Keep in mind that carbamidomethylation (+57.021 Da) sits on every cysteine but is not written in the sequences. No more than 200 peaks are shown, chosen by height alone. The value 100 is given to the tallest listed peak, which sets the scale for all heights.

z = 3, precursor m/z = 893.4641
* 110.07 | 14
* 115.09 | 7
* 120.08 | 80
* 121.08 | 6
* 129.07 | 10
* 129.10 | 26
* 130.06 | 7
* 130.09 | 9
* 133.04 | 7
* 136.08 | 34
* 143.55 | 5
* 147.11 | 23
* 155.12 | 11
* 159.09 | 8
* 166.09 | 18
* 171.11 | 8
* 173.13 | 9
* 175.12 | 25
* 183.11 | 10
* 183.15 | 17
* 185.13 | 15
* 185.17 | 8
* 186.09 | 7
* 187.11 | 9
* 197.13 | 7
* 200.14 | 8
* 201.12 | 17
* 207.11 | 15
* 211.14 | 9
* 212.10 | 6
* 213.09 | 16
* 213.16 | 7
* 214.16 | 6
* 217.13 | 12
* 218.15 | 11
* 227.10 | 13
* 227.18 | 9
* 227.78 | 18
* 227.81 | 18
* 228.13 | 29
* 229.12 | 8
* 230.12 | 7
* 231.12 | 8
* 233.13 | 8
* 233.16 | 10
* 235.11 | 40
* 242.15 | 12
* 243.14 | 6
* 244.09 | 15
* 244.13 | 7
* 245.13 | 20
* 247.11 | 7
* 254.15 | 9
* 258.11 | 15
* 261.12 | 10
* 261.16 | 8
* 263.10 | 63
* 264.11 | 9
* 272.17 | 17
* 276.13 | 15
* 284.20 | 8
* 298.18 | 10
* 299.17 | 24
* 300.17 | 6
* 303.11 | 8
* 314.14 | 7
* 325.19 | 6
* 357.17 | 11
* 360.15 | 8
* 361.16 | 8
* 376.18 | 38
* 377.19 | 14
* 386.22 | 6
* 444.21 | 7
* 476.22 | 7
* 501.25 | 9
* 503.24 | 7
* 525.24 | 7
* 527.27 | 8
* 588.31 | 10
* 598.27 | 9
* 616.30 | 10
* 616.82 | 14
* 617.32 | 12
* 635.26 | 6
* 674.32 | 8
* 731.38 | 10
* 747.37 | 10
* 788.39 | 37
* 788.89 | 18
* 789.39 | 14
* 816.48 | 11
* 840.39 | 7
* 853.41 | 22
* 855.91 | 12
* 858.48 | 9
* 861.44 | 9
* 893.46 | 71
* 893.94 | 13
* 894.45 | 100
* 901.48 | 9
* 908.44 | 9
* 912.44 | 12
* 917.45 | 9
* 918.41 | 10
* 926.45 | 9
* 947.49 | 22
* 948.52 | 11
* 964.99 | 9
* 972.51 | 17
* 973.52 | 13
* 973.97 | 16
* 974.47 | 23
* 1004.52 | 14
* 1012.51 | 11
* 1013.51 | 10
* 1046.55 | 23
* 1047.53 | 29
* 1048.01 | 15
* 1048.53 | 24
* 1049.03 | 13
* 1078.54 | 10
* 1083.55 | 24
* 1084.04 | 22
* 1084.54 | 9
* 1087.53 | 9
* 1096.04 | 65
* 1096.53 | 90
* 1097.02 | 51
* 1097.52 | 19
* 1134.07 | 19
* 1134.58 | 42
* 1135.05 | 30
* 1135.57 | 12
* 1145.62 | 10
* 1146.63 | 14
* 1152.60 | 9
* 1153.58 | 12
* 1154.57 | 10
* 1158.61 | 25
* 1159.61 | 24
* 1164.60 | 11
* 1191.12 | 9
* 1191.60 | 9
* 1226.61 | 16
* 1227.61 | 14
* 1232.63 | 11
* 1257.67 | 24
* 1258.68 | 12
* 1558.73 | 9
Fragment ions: 175.12: y1, 272.17: y2, 972.51: y8, 1158.61: y10, 1257.67: y11, 1012.51: y18++, 1083.55: y20++, 1134.07: y21++, 228.13: b2, 299.17: b3, 200.14: a2, 893.46: precursor+++, 133.04: imm C(cam), 973.52: y8 isotope, 1084.04: y20++ isotope, 1084.54: y20++ 2nd isotope, 1134.58: y21++ isotope, 1159.61: y10 isotope, 1258.68: y11 isotope
Rank 1: INALTAASEAACLIVSVDETIKNPR, carrying a sodium ion in place of a proton (+21.982 Da) at an undetermined site (prob. 40%)

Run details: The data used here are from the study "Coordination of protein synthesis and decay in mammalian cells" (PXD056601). The sample derives from Mus musculus. Digestion enzyme: trypsin. The instrument in this experiment was Orbitrap Exploris 480; ions were fragmented by HCD.